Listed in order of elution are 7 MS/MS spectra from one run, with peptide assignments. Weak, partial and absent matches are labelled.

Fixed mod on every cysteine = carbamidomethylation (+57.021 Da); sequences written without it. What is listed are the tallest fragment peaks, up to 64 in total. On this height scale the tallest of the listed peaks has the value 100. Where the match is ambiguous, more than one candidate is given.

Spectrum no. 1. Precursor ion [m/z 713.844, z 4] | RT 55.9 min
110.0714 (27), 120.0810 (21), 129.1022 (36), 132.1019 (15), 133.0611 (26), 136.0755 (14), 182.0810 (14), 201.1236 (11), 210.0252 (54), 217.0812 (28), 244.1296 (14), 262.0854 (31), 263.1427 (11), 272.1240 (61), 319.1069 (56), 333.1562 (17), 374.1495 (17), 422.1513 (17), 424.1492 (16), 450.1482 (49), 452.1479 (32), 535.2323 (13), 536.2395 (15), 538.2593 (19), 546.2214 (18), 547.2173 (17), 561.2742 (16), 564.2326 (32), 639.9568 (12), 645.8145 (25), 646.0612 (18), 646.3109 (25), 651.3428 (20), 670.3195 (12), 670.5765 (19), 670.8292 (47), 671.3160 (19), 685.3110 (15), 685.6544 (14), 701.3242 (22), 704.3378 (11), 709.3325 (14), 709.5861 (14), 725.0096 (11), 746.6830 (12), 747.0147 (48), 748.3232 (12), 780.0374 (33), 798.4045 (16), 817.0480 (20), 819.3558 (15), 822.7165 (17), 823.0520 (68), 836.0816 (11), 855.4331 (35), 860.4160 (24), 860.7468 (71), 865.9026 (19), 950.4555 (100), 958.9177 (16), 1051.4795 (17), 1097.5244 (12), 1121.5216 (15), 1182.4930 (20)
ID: GDVIEVHGKHEERQDEHGFISREF isolated at M+2
Confidence: 45%
Alternatives: GDVIEVHGKHEERQ[Deamidated]DEHGFISREF isolated at M+1 (prob. 40%)
Deamidation and a 13C precursor both add about 1 Da.
Peak identities, assuming the first: 860.7468 = y21+++ M+1 | 823.0520 = y20+++ M+1 | 272.1240 = b3 | 747.0147 = y18+++ M+1 | 855.4331 = y7 | 110.0714 = imm H | 860.4160 = y21+++ | 120.0810 = imm F | 651.3428 = y5 | 538.2593 = y4 | 822.7165 = y20+++ | 561.2742 = y9++ | 798.4045 = y6 | 1121.5216 = y9 | 244.1296 = a3 | 746.6830 = y18+++

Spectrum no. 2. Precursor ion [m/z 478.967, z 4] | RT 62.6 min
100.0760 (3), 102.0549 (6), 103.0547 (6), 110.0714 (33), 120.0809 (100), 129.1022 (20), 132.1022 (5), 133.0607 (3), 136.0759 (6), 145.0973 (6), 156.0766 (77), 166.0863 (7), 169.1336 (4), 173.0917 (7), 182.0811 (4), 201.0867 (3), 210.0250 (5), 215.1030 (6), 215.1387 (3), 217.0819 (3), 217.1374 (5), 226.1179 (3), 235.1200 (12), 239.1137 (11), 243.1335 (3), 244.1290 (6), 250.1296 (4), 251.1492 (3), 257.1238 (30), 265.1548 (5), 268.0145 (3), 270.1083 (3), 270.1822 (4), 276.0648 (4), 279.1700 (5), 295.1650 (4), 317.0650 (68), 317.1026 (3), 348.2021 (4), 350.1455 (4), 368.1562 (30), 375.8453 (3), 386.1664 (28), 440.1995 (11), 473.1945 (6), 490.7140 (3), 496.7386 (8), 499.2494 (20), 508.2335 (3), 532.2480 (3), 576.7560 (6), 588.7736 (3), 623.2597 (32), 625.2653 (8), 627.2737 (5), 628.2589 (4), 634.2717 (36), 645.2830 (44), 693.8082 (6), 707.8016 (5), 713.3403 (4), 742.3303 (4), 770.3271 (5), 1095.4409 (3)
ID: ATDKNDPHLCDFIETH
Confidence: 99%
Peak identities: 120.0809 = imm F | 156.0766 = y1 | 645.2830 = b6 | 634.2717 = b11++ | 110.0714 = imm H | 623.2597 = int(PHLCD) | 368.1562 = y3-H2O | 257.1238 = y2 | 386.1664 = y3 | 499.2494 = y4 | 235.1200 = int(PH) | 239.1137 = y2-H2O | 440.1995 = b8++ | 625.2653 = b11-H2O++ | 496.7386 = b9++ | 173.0917 = b2 | 244.1290 = int(DK) | 102.0549 = imm E | 473.1945 = int(DKND) | 576.7560 = b10++ | 145.0973 = a2 | 707.8016 = b12++ | 627.2737 = b6-H2O | 770.3271 = int(PHLCDF) | 628.2589 = b6-NH3 | 350.1455 = int(DPH) | 348.2021 = int(PHL) | 250.1296 = y4++ | 742.3303 = b7 | 276.0648 = int(CD) | 270.1083 = b3-H2O | 251.1492 = int(HL) | 508.2335 = int(PHLC) | 217.0819 = int(TD) | 243.1335 = int(IE) | 215.1387 = int(IE-CO)

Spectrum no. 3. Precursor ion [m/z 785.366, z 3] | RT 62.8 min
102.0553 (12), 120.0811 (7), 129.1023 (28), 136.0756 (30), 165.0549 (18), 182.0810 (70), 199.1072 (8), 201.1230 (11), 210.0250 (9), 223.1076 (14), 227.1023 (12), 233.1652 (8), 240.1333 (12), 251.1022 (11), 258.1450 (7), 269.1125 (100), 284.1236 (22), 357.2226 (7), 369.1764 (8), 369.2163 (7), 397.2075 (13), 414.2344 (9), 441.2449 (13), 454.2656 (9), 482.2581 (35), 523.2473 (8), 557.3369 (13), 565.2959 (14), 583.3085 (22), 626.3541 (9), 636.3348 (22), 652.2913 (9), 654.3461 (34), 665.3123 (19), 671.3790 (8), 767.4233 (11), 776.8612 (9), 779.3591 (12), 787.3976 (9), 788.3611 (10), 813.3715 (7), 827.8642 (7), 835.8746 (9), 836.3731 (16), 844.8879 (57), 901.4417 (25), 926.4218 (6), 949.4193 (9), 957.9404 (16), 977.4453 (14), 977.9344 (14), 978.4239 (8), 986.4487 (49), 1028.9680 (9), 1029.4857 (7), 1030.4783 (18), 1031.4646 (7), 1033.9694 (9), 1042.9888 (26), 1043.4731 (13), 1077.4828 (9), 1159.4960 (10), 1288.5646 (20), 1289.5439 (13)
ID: SRISLNDDEEEKGTNPEGLSY isolated at M+1
Confidence: 99%
Peak identities: 269.1125 = y2 | 182.0810 = y1 | 844.8879 = b15++ | 986.4487 = b18++ | 136.0756 = imm Y | 1042.9888 = b19++ | 901.4417 = b8 | 284.1236 = int(PEG) | 1288.5646 = b11 | 665.3123 = y6 | 1030.4783 = b9 | 836.3731 = b15-NH3++ | 957.9404 = b17++ | 977.4453 = b18-H2O++ | 977.9344 = b18-NH3++ | 557.3369 = b5 | 397.2075 = int(PEGL) | 240.1333 = int(EK-H2O) | 779.3591 = y7 | 102.0553 = imm E | 227.1023 = int(PE) | 201.1230 = int(IS) | 251.1022 = y2-H2O | 835.8746 = b15-H2O++ | 949.4193 = b17-NH3++ | 671.3790 = b6 | 199.1072 = int(PE-CO) | 357.2226 = b3 | 258.1450 = int(EK)

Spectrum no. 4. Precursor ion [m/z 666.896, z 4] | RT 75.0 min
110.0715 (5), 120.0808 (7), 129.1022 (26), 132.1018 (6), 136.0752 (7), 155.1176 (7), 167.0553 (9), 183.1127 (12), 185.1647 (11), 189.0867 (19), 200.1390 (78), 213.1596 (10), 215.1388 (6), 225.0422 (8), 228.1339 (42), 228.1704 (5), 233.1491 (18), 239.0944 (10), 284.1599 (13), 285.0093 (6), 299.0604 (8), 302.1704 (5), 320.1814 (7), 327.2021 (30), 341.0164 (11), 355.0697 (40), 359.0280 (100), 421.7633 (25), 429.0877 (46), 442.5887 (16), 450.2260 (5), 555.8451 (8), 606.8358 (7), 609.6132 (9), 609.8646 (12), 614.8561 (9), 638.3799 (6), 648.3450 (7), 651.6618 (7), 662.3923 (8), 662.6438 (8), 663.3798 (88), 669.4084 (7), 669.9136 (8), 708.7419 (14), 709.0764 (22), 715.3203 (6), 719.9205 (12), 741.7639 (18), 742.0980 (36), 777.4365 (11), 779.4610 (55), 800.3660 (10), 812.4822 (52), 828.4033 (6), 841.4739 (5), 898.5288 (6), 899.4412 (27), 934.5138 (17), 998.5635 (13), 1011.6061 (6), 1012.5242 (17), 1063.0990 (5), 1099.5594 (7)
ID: NLVIVKKGEKDIPGLTDTTVPRRL isolated at M+2
Confidence: 99%
Peak identities: 663.3798 = y12++ | 200.1390 = a2 | 779.4610 = y21+++ | 812.4822 = y22+++ | 228.1339 = b2 | 742.0980 = y20+++ M+1 | 327.2021 = b3 | 421.7633 = y7++ | 709.0764 = y19+++ M+1 | 741.7639 = y20+++ | 934.5138 = y17++ | 442.5887 = y12+++ | 708.7419 = y19+++ | 998.5635 = y18++ | 284.1599 = int(TTV-H2O) | 719.9205 = y13++ | 609.8646 = y22++++ M+1 | 185.1647 = int(LV-CO) | 777.4365 = y14++ | 213.1596 = int(LV) | 614.8561 = y11++ | 609.6132 = y22++++ | 669.9136 = b12++ M+1 | 669.4084 = b12++ | 132.1018 = y1 | 215.1388 = int(LT) | 841.4739 = y15++ | 228.1704 = int(VK) | 302.1704 = int(TTV)

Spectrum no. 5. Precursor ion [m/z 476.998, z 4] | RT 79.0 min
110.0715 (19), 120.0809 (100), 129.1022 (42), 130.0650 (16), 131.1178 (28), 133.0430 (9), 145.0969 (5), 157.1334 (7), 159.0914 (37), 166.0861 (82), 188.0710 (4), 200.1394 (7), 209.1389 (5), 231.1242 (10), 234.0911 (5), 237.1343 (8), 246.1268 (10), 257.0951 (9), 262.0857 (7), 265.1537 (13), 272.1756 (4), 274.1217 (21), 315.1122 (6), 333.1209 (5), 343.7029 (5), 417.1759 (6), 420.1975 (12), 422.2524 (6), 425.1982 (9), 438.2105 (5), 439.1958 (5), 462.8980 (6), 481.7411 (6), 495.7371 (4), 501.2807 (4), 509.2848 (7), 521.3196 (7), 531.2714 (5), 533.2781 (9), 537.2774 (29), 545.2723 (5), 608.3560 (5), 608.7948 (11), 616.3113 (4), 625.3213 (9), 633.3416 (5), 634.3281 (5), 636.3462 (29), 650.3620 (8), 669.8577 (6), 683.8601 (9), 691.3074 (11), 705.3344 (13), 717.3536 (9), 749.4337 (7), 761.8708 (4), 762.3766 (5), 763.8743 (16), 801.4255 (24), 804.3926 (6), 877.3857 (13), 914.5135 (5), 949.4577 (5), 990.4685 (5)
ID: ICTAKTEWLDGKHVVF isolated at M+1
Confidence: 99%
Peak identities: 120.0809 = imm F | 166.0861 = y1 | 159.0914 = imm W | 801.4255 = y7 | 274.1217 = b2 | 110.0715 = imm H | 265.1537 = y2 | 246.1268 = a2 | 133.0430 = imm C(cam) | 237.1343 = int(HV) | 200.1394 = int(AK) | 262.0857 = int(CT) | 422.2524 = int(GKHV) | 804.3926 = b7 | 417.1759 = int(TEW) | 315.1122 = int(CTA-H2O) | 914.5135 = y8 | 990.4685 = b8 | 234.0911 = int(CT-CO) | 545.2723 = int(KTEW) | 343.7029 = y6++ | 209.1389 = int(HV-CO) | 333.1209 = int(CTA) | 438.2105 = int(DGKH) | 762.3766 = b13-NH3++ | 501.2807 = y4 | 495.7371 = b8++ | 761.8708 = b13-H2O++

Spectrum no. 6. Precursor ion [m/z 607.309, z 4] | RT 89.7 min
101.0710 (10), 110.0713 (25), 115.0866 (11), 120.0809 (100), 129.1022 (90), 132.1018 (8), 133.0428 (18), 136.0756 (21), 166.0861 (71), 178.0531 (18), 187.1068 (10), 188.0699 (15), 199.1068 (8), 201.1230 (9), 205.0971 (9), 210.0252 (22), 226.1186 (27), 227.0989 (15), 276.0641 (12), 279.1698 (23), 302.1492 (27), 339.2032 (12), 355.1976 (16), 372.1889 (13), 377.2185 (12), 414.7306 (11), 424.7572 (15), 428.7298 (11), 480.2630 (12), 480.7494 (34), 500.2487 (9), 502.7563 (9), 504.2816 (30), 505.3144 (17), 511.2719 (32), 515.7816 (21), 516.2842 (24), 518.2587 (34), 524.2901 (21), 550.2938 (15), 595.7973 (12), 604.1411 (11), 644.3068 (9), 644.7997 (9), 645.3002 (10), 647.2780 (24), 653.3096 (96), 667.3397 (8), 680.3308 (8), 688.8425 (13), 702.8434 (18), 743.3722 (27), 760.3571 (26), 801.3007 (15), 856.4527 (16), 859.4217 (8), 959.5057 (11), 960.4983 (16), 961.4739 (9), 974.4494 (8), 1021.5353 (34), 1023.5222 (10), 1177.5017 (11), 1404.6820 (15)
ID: KFTKPELDACDVPEKYPQLF isolated at M+1
Confidence: 99%
Peak identities: 120.0809 = imm F | 653.3096 = b11++ | 166.0861 = y1 | 1021.5353 = y8 | 518.2587 = int(PEKY) | 511.2719 = y8++ | 504.2816 = y4 | 743.3722 = int(PEKYPQ) | 226.1186 = int(PQ) | 516.2842 = b9++ M+1 | 279.1698 = y2 | 136.0756 = imm Y | 515.7816 = b9++ | 702.8434 = b12++ | 133.0428 = imm C(cam) | 505.3144 = b4 | 355.1976 = int(KPE) | 1404.6820 = b12 | 595.7973 = b10++ | 339.2032 = int(PQL) | 480.2630 = b8++ | 377.2185 = b3 | 276.0641 = int(CD) | 645.3002 = b11-NH3++ M+1 | 101.0710 = imm Q | 644.7997 = b11-NH3++ | 961.4739 = b16++ | 644.3068 = b11-H2O++ | 502.7563 = y8-NH3++ | 667.3397 = y5

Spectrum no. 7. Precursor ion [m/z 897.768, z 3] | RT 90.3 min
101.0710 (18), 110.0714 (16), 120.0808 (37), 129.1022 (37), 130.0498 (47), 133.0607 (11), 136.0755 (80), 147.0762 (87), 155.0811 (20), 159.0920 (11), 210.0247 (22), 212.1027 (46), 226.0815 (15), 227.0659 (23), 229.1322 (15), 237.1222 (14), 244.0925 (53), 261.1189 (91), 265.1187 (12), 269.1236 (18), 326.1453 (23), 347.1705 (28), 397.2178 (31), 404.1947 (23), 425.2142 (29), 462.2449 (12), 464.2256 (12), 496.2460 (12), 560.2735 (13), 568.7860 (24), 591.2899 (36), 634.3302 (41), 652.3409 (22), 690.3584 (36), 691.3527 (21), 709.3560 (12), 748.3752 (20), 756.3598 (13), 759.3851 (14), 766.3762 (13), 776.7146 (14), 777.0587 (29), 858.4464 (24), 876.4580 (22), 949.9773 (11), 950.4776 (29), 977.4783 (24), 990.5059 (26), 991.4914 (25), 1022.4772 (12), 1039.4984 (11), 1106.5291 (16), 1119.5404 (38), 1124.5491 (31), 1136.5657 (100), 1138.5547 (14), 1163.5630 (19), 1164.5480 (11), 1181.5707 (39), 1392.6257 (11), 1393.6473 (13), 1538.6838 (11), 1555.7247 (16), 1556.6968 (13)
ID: GGPGGVGGLGGPGGFGPGGYPGGIHEVSVNQ
Confidence: 90%
Peak identities: 1136.5657 = y11 | 261.1189 = y2 | 147.0762 = y1 | 136.0755 = imm Y | 244.0925 = y2-NH3 | 130.0498 = y1-NH3 | 212.1027 = b3 | 634.3302 = b9-H2O | 1181.5707 = b16 | 1119.5404 = y11-NH3 | 120.0808 = imm F | 591.2899 = int(PGGIHE) | 1124.5491 = b15 | 397.2178 = a6 | 425.2142 = b6 | 977.4783 = b14 | 568.7860 = y11++ | 326.1453 = b5 | 652.3409 = b9 | 691.3527 = b10-H2O | 155.0811 = int(GP) | 748.3752 = b11-H2O | 1163.5630 = b16-H2O | 101.0710 = imm Q | 269.1236 = b4 | 1555.7247 = b20 | 110.0714 = imm H | 1106.5291 = b15-H2O | 766.3762 = b11 | 560.2735 = y11-NH3++ | 709.3560 = b10 | 462.2449 = int(PGGIH) | 464.2256 = b7-H2O

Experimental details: In terms of species, the sample is from Homo sapiens. Sample conditions: material: prefrontal cortex, sarkosyl-insoluble filament extract; clinical group: FTLD-TDP type C; extract: sarkosyl-insoluble, chymotrypsin digest; fraction: 1. enzyme=chymotrypsin. How were the spectra acquired? On Q Exactive Plus, using HCD.